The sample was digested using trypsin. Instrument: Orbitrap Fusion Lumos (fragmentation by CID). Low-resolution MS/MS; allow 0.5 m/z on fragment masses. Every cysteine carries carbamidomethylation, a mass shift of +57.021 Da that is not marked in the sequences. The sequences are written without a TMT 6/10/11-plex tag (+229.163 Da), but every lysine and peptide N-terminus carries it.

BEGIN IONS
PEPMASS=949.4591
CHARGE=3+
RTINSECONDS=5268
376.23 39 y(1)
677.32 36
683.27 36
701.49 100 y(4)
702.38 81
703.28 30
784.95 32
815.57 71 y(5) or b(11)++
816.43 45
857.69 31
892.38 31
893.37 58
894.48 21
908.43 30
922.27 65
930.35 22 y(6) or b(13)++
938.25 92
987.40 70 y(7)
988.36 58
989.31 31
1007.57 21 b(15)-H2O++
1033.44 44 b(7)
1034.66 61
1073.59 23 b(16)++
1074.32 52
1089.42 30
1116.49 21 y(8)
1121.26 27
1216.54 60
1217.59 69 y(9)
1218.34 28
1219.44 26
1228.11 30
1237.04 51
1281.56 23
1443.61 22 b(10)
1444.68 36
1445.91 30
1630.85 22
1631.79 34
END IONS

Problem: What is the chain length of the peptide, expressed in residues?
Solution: 20 residues.

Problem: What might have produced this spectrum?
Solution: SPELETFSCYWTEGDNPDLK (firm, 99%)

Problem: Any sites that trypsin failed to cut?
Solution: No missed sites.

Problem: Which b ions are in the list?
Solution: b7, b10 and b16.

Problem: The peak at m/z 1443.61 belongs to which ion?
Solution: The peak at m/z 1443.61 comes from b(10), that is, the first 10 residues (SPELETFSCY), charge 1+.